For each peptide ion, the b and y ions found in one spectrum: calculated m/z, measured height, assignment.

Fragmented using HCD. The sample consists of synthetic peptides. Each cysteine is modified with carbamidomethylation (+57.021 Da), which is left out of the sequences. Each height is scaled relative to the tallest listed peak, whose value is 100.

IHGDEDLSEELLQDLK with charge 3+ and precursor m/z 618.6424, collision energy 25
147.113,19 "y1"
251.150,5 "b2"
260.197,16 "y2"
308.687,2 "y5^2"
334.138,2 "b6^2"
365.229,8 "y6^2"
375.224,25 "y3"
390.680,10 "b7^2"
434.196,14 "b8^2"
494.271,5 "y8^2"
498.717,10 "b9^2"
503.282,52 "y4"
537.787,8 "y9^2"
552.241,2 "b5"
563.238,46 "b10^2"
616.366,100 "y5"
619.780,13 "b11^2"
667.268,44 "b6"
676.322,8 "b12^2"
729.451,56 "y6"
740.352,6 "b13^2"
780.352,70 "b7"
797.865,11 "b14^2"
854.407,6 "b15^2"
858.493,53 "y7"
867.384,25 "b8"
987.536,28 "y8"
996.427,27 "b9"
1074.568,22 "y9"
1125.469,51 "b10"
1238.554,16 "b11"

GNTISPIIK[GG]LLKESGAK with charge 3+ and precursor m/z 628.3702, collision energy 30
147.113,4 "y1"
172.072,11 "b2"
273.119,15 "b3"
275.171,2 "y3"
362.203,5 "y4"
473.235,2 "b5"
491.246,3 "y5"
544.327,3 "y9^2"
600.869,7 "y10^2"
619.341,7 "y6"
657.411,4 "y11^2"
696.932,1 "b12^2"
705.938,50 "y12^2"
732.425,6 "y7"
749.454,100 "y13^2"
805.996,23 "y14^2"
845.509,7 "y8"
856.519,14 "y15^2"
1087.647,7 "y9"
1200.731,4 "y10"

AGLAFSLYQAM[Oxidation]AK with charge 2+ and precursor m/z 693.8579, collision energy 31
129.066,3 "b2"
147.113,15 "y1"
218.150,10 "y2"
242.150,100 "b3"
313.187,51 "b4"
365.185,21 "y3"
436.222,31 "y4"
460.255,10 "b5"
537.768,6 "y9^2"
547.287,9 "b6"
564.281,25 "y5"
727.344,66 "y6"
840.428,35 "y7"
927.460,96 "y8"
951.493,2 "b9"
1074.529,72 "y9"
1145.566,29 "y10"

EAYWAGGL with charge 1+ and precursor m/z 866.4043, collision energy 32
189.123,15 "y2"
201.087,72 "b2"
246.145,16 "y3"
317.182,21 "y4"
364.150,100 "b3"
503.261,37 "y5"
550.230,23 "b4"
621.267,52 "b5"
678.288,17 "b6"

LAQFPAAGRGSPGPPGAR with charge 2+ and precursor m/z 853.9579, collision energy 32
175.119,52 "y1"
185.128,17 "b2"
313.187,100 "b3"
400.230,8 "y4"
460.255,20 "b4"
497.283,18 "y5"
504.770,5 "y11^2"
540.289,8 "y12^2"
554.305,3 "y6"
624.334,36 "y14^2"
651.357,38 "y7"
697.868,20 "y15^2"
699.382,5 "b7"
738.389,12 "y8"
761.897,20 "y16^2"
795.411,33 "y9"
797.416,12 "y17^2"
912.505,15 "b9"
969.526,5 "b10"
1056.558,27 "b11"
1210.633,23 "b13"
1247.660,12 "y14"
1307.686,3 "b14"
1532.797,17 "b17"

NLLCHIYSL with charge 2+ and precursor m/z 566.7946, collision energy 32
110.071,17 "imm. H"
132.102,55 "y1"
219.134,100 "y2"
228.134,66 "b2"
341.218,30 "b3"
376.200,2 "b6^2"
382.197,5 "y3"
501.249,11 "b4"
632.340,27 "y5"
638.308,58 "b5"
751.392,61 "b6"
792.371,33 "y6"
905.455,52 "y7"
914.455,23 "b7"
1001.487,14 "b8"
1018.539,3 "y8"

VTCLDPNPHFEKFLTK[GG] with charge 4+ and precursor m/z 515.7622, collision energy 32
201.123,85 "b2"
261.156,53 "y1"
361.154,10 "b3"
362.203,46 "y2"
420.896,2 "y9^3"
474.238,2 "b4"
475.287,9 "y3"
491.261,13 "y11^3"
582.314,20 "y8^2"
589.265,6 "b5"
620.642,7 "y14^3"
630.840,55 "y9^2"
687.862,5 "y10^2"
736.388,100 "y11^2"
750.451,7 "y5"
793.902,40 "y12^2"
850.444,20 "y13^2"
879.493,8 "y6"
930.459,3 "y14^2"
1026.562,18 "y7"
1163.621,3 "y8"
1260.674,16 "y9"

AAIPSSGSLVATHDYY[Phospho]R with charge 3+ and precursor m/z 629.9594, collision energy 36
143.081,19 "b2"
175.119,18 "y1"
256.166,7 "b3"
353.218,2 "b4"
417.153,16 "y5^2"
467.676,9 "y6^2"
503.195,14 "y7^2"
552.729,15 "y8^2"
581.212,31 "y3"
609.271,7 "y9^2"
652.787,7 "y10^2"
681.298,12 "y11^2"
696.239,32 "y4"
724.814,27 "y12^2"
768.330,42 "y13^2"
816.856,26 "y14^2"
833.298,49 "y5"
934.345,57 "y6"
1005.383,100 "y7"
1104.451,43 "y8"
1217.535,11 "y9"
1304.567,5 "y10"
1361.589,6 "y11"
1448.621,4 "y12"
1535.653,2 "y13"

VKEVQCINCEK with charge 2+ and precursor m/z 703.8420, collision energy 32
147.113,10 "y1"
228.171,41 "b2"
276.155,8 "y2"
357.213,46 "b3"
436.186,24 "y3"
456.282,10 "b4"
486.253,1 "b8^2"
550.229,40 "y4"
566.268,2 "b9^2"
584.340,6 "b5"
654.308,68 "y10^2"
663.313,18 "y5"
744.371,4 "b6"
823.344,50 "y6"
857.455,8 "b7"
951.402,51 "y7"
971.498,3 "b8"
1050.471,60 "y8"
1131.529,3 "b9"
1179.513,100 "y9"
1260.571,4 "b10"
1307.608,2 "y10"